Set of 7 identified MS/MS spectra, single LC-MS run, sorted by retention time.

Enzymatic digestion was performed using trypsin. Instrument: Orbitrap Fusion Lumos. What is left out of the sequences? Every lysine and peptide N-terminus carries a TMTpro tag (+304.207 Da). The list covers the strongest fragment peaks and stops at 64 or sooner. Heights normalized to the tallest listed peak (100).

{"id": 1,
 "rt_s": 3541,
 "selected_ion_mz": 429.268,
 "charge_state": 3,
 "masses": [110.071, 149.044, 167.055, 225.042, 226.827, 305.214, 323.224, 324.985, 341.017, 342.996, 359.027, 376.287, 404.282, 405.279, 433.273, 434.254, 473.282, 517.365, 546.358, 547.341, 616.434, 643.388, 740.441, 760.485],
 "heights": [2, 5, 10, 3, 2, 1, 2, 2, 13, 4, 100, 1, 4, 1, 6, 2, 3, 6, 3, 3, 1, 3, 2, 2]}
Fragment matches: {"473.282": "y4", "643.388": "y6 +GL", "740.441": "y7 +P", "433.273": "b1 +Q", "546.358": "b2 +L", "405.279": "a1", "305.214": "whole tag"}
Candidate peptides:
1. QLPGLAVQR (prob. 90%)
Bond coverage: 4 of 8
Precursor neutral mass: 1284.782 Da

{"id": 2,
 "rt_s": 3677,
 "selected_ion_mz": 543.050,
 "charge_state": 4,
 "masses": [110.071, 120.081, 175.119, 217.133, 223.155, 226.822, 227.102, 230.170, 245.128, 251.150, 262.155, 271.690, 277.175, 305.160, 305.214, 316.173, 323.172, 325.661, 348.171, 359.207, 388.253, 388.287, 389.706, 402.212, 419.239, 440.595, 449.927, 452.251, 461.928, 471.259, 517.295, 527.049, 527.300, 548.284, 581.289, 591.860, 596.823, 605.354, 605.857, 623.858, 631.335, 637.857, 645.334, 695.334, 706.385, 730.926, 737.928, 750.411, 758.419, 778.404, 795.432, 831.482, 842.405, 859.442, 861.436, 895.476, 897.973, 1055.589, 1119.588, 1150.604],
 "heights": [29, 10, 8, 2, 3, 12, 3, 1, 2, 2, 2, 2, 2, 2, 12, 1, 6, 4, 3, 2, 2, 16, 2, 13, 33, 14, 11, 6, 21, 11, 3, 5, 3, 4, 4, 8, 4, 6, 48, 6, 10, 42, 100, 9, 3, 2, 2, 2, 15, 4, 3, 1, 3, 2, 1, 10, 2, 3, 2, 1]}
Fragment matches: {"175.119": "y1 +R", "419.239": "y3 +PF", "548.284": "y4 +E", "645.334": "y5 +P", "323.172": "y5 2+", "758.419": "y6 +L", "895.476": "y7 +H", "737.928": "y9 2+ +FK", "452.251": "b1 +M(+15.99)", "581.289": "b2 +E", "695.334": "b3 +N", "842.405": "b4 +F", "637.857": "b5 2+ +K", "706.385": "b6 2+ +H", "471.259": "b6 3+", "305.160": "y2-NH3", "402.212": "y3-NH3", "517.295": "b2-CH4SO", "631.335": "b3-CH4SO", "778.404": "b4-CH4SO", "527.049": "parent-CH4SO 4+", "217.133": "int(PF-CO)", "223.155": "int(HL-CO)", "227.102": "int(PE)", "245.128": "int(PF)", "251.150": "int(HL)", "831.482": "int(NFKH)", "110.071": "H immonium", "120.081": "F immonium", "305.214": "whole tag", "527.300": "parent-CH4SO 4+ M+1"}
Candidate peptides:
1. M(+15.99)ENFKHLPEPFR (prob. 99%)
Bond coverage: 10 of 11
Precursor neutral mass: 2168.171 Da

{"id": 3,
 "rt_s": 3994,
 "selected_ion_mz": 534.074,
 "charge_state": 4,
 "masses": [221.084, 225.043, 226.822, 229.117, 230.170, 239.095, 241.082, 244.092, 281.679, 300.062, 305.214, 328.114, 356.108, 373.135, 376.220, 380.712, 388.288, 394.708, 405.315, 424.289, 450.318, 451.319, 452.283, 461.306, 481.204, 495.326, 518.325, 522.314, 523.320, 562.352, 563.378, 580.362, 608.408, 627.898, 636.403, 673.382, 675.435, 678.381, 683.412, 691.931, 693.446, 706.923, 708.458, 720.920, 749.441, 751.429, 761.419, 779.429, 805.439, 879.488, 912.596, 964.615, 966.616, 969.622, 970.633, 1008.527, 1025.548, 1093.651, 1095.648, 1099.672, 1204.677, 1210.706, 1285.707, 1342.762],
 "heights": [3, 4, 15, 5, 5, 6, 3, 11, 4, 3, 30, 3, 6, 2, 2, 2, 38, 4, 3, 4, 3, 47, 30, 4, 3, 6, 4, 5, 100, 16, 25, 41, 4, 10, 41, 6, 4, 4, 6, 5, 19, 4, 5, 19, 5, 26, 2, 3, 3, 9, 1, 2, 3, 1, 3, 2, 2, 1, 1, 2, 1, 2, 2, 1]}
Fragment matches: {"451.319": "y1 +K", "580.362": "y2 +E", "693.446": "y3 +L", "563.378": "y4 2+ +K", "627.898": "y5 2+ +E", "691.931": "y6 2+ +Q", "749.441": "y7 2+ +D", "452.283": "b1 +F", "523.320": "b2 +A", "636.403": "b3 +I", "751.429": "b4 +D", "879.488": "b5 +Q", "1008.527": "b6 +E", "720.920": "b7 2+ +K", "562.352": "y2-H2O", "281.679": "y2-H2O 2+", "675.435": "y3-H2O", "683.412": "y6-NH3 2+", "424.289": "a1", "495.326": "a2", "608.408": "a3", "229.117": "int(ID)", "244.092": "int(DQ)", "373.135": "int(DQE)", "805.439": "int(DQEK)", "305.214": "whole tag"}
Candidate peptides:
1. FAIDQEKLEK (prob. 99%)
Bond coverage: 9 of 9
Precursor neutral mass: 2132.267 Da

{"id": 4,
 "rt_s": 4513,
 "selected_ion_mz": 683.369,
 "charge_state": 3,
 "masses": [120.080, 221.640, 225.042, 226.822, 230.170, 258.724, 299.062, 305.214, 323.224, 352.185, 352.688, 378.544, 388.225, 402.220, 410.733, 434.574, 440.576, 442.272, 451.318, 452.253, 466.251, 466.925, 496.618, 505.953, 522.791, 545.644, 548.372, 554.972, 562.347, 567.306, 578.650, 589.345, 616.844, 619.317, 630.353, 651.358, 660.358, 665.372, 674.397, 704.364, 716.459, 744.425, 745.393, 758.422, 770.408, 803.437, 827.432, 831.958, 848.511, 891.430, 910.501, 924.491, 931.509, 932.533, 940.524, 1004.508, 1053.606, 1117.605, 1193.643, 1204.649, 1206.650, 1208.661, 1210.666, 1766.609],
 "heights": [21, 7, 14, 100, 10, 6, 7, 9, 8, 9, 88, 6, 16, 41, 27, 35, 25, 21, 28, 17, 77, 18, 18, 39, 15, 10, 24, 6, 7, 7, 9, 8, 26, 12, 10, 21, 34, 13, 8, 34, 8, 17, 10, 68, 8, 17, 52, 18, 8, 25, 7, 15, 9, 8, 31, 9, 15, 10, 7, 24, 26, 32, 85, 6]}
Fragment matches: {"630.353": "y5", "891.430": "y8 +GGM(+15.99)", "1004.508": "y9 +L", "1117.605": "y10 +L", "442.272": "b1 +H", "221.640": "b1 2+", "589.345": "b2 +F", "704.364": "b3 +D", "352.688": "b3 2+", "803.437": "b4 +V", "402.220": "b4 2+", "931.509": "b5 +Q", "466.251": "b5 2+", "522.791": "b6 2+ +L", "770.408": "y7-CH4SO", "827.432": "y8-CH4SO", "940.524": "y9-CH4SO", "1053.606": "y10-CH4SO", "120.080": "F immonium", "305.214": "whole tag"}
Candidate peptides:
1. HFDVQLLGGM(+15.99)VLNER (prob. 99%)
Bond coverage: 8 of 14
Precursor neutral mass: 2047.085 Da

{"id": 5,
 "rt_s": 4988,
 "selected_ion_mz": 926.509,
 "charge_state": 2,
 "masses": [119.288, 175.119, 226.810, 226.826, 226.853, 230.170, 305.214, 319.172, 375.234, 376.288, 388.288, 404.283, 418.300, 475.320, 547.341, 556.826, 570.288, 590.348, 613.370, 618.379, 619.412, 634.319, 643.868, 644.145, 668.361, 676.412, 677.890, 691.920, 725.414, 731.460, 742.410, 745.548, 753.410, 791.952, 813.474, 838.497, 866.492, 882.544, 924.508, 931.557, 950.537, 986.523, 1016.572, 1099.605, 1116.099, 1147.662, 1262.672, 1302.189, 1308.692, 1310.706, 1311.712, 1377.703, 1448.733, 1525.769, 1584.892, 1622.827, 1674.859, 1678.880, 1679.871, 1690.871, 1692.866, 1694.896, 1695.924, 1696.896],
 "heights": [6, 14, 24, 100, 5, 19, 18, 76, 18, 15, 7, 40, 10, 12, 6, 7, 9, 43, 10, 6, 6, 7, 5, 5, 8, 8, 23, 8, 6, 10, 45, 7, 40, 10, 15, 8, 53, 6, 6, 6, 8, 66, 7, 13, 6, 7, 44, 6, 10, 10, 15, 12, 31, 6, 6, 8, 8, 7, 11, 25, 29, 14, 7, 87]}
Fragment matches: {"175.119": "y1 +R", "319.172": "y3 +GS", "634.319": "y6 +TVD", "986.523": "y10", "1099.605": "y11 +I", "1262.672": "y12 +Y", "1377.703": "y13 +D", "1448.733": "y14 +A", "404.283": "b1 +V", "475.320": "b2 +A", "590.348": "b3 +D", "753.410": "b4 +Y", "866.492": "b5 +I", "1147.662": "b8 +PAL", "1016.572": "b7-H2O", "376.288": "a1", "725.414": "a4", "838.497": "a5", "305.214": "whole tag"}
Candidate peptides:
1. VADYIPALATVDGSR (prob. 99%)
Bond coverage: 9 of 14
Precursor neutral mass: 1851.003 Da

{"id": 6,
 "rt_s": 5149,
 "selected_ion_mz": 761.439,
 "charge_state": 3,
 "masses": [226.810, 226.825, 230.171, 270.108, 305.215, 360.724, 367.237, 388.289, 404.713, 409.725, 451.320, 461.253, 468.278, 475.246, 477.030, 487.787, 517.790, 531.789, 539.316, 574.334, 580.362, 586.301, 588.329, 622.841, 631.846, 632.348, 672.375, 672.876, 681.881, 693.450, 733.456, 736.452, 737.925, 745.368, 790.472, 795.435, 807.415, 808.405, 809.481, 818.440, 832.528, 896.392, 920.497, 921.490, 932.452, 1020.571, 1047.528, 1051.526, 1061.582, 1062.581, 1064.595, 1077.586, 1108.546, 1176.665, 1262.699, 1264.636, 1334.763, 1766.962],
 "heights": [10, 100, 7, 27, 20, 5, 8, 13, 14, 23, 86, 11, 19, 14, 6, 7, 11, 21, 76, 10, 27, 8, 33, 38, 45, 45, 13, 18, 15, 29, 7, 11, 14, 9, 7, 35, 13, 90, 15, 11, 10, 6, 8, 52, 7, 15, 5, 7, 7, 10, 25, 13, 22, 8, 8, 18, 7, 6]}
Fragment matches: {"451.320": "y1 +K", "580.362": "y2 +E", "693.450": "y3 +L", "818.440": "b4", "409.725": "b4 2+", "475.246": "b5 2+ +M", "1062.581": "b6 +L", "531.789": "b6 2+", "588.329": "b7 2+ +L", "1262.699": "b8 +S", "631.846": "b8 2+", "737.925": "b10 2+ +VL", "795.435": "b11 2+ +D", "790.472": "y4-H2O", "932.452": "b5-NH3", "622.841": "b8-H2O 2+", "672.375": "b9-H2O 2+", "672.876": "b9-NH3 2+", "305.215": "whole tag", "632.348": "b8 2+ M+1"}
Candidate peptides:
1. RNQDMLLSVLDLEK (prob. 99%)
Bond coverage: 9 of 13
Precursor neutral mass: 2281.295 Da

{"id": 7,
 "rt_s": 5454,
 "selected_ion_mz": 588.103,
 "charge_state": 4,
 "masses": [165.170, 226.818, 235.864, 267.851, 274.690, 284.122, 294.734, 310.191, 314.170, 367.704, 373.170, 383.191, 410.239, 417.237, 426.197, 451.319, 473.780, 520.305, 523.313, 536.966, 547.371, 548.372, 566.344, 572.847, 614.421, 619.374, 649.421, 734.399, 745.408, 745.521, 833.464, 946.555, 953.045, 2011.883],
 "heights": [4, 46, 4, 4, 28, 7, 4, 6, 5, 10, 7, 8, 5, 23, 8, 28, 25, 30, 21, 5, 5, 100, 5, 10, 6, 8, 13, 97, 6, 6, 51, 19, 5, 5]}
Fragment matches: {"451.319": "y1 +K", "548.372": "y2 +P", "274.690": "y2 2+", "649.421": "y3 +T", "520.305": "b3 +SGA", "619.374": "b4 +V", "734.399": "b5 +D", "833.464": "b6 +V", "946.555": "b7 +I", "314.170": "int(VDV)", "373.170": "int(DSVA)"}
Candidate peptides:
1. SGAVDVIVVDSVAALTPK (prob. 90%)
Bond coverage: 8 of 17
Precursor neutral mass: 2348.383 Da